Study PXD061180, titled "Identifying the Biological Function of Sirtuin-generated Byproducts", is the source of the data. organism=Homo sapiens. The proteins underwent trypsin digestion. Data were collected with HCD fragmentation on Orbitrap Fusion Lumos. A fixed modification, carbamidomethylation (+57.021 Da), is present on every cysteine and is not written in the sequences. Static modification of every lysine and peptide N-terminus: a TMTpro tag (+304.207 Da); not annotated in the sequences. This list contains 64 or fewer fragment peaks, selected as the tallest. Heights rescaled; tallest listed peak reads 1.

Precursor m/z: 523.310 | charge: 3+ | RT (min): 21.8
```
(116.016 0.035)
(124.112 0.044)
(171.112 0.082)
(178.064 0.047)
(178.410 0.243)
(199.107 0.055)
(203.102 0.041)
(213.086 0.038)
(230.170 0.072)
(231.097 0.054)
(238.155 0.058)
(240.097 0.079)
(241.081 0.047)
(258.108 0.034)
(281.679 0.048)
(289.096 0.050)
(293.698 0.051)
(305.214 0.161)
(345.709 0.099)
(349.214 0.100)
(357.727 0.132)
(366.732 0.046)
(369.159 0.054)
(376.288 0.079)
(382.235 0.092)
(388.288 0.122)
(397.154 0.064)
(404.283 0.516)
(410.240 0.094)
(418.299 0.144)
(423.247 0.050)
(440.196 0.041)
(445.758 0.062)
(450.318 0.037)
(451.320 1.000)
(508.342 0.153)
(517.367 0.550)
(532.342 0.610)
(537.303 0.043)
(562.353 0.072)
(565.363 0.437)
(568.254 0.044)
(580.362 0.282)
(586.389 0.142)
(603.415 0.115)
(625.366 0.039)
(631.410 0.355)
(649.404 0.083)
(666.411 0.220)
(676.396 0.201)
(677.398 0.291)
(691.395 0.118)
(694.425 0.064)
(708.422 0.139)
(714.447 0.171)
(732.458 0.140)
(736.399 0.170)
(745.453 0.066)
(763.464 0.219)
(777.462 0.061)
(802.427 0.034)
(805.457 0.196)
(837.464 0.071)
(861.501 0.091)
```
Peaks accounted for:
y1 +K: 451.32
y2 +G: 508.34
y3 +G: 565.36
y4 +T: 666.41
y5 +P: 763.46
y5++: 382.24
b1 +V: 404.28
b2 +L: 517.37
b3 +C: 677.40
b4 +Q: 805.46
y5-H2O: 745.45
a1: 376.29
a3: 649.40
a4: 777.46
internal PT-CO: 171.11
internal PT: 199.11
internal CQ: 289.10
tag ion: 305.21
Putative peptide: VLCQPTGGK (confident, 99%)
Molecular formula: C56[13C]14H120N14[15N]4O19S
Monoisotopic mass: 1566.9049 Da
Explained intensity: 47%
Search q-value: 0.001
Precursor neutral mass: 1566.908 Da
Peptide ends: one end was not made by the enzyme
Order not shown by the fragments: none